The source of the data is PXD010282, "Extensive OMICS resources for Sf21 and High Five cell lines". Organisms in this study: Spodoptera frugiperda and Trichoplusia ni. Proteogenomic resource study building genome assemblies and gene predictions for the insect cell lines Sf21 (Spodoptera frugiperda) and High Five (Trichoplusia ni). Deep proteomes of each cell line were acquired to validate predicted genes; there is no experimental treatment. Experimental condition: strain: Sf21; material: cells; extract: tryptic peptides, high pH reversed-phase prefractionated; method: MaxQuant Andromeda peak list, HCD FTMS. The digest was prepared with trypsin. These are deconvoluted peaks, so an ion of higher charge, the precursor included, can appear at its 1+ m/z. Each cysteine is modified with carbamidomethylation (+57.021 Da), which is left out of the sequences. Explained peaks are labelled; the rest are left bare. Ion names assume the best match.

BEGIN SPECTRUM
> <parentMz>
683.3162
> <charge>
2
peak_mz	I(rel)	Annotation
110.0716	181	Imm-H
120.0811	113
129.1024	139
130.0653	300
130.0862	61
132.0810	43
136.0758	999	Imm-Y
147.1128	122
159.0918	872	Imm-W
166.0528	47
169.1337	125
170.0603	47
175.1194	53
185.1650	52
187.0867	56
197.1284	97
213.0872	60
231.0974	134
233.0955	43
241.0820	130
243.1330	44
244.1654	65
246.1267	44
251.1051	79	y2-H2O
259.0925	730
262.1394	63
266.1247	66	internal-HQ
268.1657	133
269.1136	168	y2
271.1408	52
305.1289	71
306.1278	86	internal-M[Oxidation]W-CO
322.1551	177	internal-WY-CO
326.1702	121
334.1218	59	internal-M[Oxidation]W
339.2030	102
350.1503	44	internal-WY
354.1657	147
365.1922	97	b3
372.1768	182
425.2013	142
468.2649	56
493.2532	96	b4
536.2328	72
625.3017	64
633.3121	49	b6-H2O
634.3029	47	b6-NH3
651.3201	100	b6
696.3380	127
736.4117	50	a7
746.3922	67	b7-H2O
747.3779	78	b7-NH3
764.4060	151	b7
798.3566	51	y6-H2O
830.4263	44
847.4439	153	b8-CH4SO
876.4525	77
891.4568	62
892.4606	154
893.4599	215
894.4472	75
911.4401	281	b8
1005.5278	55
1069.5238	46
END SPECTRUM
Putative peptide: LNHQGTLM[Oxidation]WYS
Confidence: near certain, 99%
PTMs: oxidation on M8 | Calculated mass: 1364.6183 Da | Error: -0.3 ppm | Backbone bonds with an ion: 6 of 10 | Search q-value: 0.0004 | Measured neutral mass: 1364.618 Da | Order not shown by the fragments: L1-H3, G5-T6, Y10-S11